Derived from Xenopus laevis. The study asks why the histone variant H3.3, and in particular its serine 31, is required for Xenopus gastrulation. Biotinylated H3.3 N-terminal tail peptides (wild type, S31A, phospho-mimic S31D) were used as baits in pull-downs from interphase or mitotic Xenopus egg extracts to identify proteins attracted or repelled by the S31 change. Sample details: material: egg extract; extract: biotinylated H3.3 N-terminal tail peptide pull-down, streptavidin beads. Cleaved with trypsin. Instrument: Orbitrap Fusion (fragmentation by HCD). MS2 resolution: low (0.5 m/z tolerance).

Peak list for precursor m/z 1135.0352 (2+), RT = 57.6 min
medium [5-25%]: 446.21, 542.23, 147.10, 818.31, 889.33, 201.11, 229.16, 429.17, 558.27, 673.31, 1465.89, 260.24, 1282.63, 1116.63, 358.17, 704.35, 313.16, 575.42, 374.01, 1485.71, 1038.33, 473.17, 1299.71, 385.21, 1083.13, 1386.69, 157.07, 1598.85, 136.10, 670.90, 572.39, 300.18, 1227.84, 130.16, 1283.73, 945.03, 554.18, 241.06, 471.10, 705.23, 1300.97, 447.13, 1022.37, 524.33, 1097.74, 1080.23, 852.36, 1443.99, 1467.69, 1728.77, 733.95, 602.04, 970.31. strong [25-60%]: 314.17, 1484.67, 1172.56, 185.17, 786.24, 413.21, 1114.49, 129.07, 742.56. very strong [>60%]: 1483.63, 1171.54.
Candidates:
* IAEVEEDPSQGPQANEEWLK (near certain)
Modified residues: none
Elemental formula: C98H149N25O37
Backbone bonds with an ion: 16 of 19
Explained peaks:
| m/z | ion |
|---|---|
| 1483.63 | y13 |
| 1171.54 | y10 |
| 314.17 | b3 |
| 1484.67 | y13 M+1 |
| 1172.56 | y10 M+1 |
| 185.17 | b2 |
| 786.24 | b7 |
| 413.21 | b4 |
| 1114.49 | y9 |
| 129.07 | y1-H2O |
| 742.56 | y13²⁺ |
| 446.21 | y3 |
| 542.23 | b5 |
| 147.10 | y1 |
| 818.31 | y6 |
| 889.33 | y7 |
| 429.17 | y3-NH3 |
| 558.27 | y4-NH3 |
| 260.24 | y2 |
| 1282.63 | y11-NH3 |
| 704.35 | y5 |
| 575.42 | y4 |
| 1299.71 | y11 |
| 385.21 | a4 |
| 1386.69 | y12 |
| 157.07 | a2 |
| 1283.73 | y11-NH3 M+1 |
| 447.13 | y3 M+1 |
| 524.33 | b5-H2O |
| 970.31 | b9 |